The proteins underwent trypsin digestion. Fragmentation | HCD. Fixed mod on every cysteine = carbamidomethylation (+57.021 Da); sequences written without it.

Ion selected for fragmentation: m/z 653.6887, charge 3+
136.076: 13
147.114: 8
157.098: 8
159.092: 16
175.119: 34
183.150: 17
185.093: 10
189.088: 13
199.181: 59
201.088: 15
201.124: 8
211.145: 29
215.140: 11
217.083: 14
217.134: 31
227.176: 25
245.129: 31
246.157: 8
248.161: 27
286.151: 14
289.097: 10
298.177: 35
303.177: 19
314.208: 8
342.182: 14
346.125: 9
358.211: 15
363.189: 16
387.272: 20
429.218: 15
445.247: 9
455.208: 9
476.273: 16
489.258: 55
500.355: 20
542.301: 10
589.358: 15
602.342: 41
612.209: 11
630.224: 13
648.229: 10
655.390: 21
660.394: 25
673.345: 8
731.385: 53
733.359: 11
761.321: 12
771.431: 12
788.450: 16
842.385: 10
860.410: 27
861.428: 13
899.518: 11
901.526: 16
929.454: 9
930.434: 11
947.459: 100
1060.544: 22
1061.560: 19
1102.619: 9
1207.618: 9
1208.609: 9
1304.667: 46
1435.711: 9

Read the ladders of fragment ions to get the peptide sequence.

The precursor ion (m/z 653.6887, charge 3+) has a neutral mass of 1958.044 Da.

With water plus a proton (19.018) as the starting point, the y ladder from the C-terminus reads:
y1 175.119: +156.101 = R
y2 303.177: +128.058 = Q
y3 489.258: +186.081 = W
y4 602.342: +113.084 = L/I
y5 731.385: +129.043 = E
y7 947.459: +216.074 = a gap, perhaps D + T, or E + S
y8 1060.544: +113.085 = L/I
y9 1207.618: +147.074 = F
y10 1304.667: +97.049 = P
y11 1435.711: +131.044 = M
Intact peptide (MH+) less the final y ion: 523.34 = a gap that this step does not resolve

b series read N-terminus first; origin at a proton (1.007):
b2 227.176: +226.169 = a gap consistent with L/I + L/I
b3 314.208: +87.032 = S
b 655.390: +341.182 = a gap that this step does not resolve

Across the two ladders, b 314.208 to the complement of y 1435.711: 210.14 = a gap, perhaps L/I + P

Combined: <gap 226.169>S<gap 210.14>MPFL<gap 216.074>ELWQR. These steps give only the mass of each gap. Read L as L or I.

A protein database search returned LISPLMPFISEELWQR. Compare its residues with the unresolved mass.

226.169 = LI (calculated 226.168)
210.14 = PL (calculated 210.137)
216.074 = SE (calculated 216.075)
Its calculated mass is 1958.034 Da, and the precursor gives 1958.044.

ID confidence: 99%
What each peak is: 157.098 -> internal SP-CO | 159.092 -> imm. W | 175.119 -> y1 | 183.150 -> internal PL-CO | 185.093 -> internal SP | 189.088 -> internal SE-CO | 199.181 -> a2 | 201.124 -> internal IS | 211.145 -> internal PL | 217.083 -> internal SE | 227.176 -> b2 | 245.129 -> y3++ | 286.151 -> y2-NH3 | 298.177 -> internal ISP | 303.177 -> y2 | 314.208 -> b3 | 342.182 -> internal PLM | 346.125 -> internal SEE | 358.211 -> internal PFI | 429.218 -> internal SPLM | 445.247 -> internal PFIS | 489.258 -> y3 | 602.342 -> y4 | 655.390 -> b6 | 731.385 -> y5 | 929.454 -> y7-H2O | 930.434 -> y7-NH3 | 947.459 -> y7 | 1060.544 -> y8 | 1207.618 -> y9 | 1304.667 -> y10 | 1435.711 -> y11
Another precursor seems to contribute: EECQTLVAELQALLDTK [z=3] - 147.114 -> y1 | 248.161 -> y2 | 363.189 -> y3 | 476.273 -> y4 | 589.358 -> y5 | 648.229 -> b5 | 660.394 -> y6 | 788.450 -> y7